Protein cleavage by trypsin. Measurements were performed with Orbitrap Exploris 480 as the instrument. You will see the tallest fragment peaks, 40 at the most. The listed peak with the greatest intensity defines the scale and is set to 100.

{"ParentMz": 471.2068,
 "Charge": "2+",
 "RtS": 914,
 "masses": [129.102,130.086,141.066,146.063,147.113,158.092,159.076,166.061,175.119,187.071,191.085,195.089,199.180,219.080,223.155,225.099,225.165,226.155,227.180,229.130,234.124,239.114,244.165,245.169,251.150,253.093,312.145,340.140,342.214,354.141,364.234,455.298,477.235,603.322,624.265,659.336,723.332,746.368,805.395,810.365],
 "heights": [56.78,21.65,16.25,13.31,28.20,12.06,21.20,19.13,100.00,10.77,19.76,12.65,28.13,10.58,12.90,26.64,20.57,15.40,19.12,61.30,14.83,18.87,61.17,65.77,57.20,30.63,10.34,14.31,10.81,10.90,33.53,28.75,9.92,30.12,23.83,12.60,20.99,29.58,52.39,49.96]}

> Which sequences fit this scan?
MSVM[Oxidation]NSEK (very strong, 99%)

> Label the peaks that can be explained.
ion	m/z
y1-H2O	129.102
y1-NH3	130.086
y1	147.113
a2	191.085
b2	219.080
y4	477.235
y5	624.265
y6-CH4SO	659.336
y6	723.332
y7-CH4SO	746.368
y7	810.365

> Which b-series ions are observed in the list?
b2.

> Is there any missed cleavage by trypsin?
No missed cleavages.